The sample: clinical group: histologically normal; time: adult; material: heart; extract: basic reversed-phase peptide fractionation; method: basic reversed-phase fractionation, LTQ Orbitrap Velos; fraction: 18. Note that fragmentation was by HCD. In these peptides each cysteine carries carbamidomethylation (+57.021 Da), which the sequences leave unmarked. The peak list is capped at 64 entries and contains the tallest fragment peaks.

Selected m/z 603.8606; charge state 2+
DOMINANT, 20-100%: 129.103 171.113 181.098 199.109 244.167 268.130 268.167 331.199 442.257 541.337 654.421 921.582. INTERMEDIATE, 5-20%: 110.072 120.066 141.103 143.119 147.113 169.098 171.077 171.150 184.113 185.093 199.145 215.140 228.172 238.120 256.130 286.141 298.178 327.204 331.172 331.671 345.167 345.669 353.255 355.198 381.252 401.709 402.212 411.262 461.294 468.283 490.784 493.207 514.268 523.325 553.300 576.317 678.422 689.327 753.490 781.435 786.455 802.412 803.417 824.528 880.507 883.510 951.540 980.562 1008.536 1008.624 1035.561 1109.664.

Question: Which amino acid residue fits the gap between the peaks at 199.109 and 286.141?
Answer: Spacing 87.032 -> serine (S), residue mass 87.032.

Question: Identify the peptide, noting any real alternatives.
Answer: PTSPAVIPLSPK
Estimated confidence: 99%

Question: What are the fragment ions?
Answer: 129.10 y1-H2O; 141.10 internal PA-CO; 147.11 y1; 169.10 internal PA; 171.11 a2; 181.10 b2-H2O; 185.09 internal SP; 199.11 b2; 238.12 internal SPA-H2O; 244.17 y2; 256.13 internal SPA; 268.13 b3-H2O; 268.17 internal PAV; 286.14 b3; 298.18 internal PLS; 331.20 y3; 355.20 internal SPAV; 381.25 internal PAVI; 411.26 internal IPLS; 461.29 y9^2+; 523.33 y5-H2O; 541.34 y5; 553.30 b6; 654.42 y6; 753.49 y7; 824.53 y8; 921.58 y9; 1109.66 y11

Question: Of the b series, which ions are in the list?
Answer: b2, b3 and b6.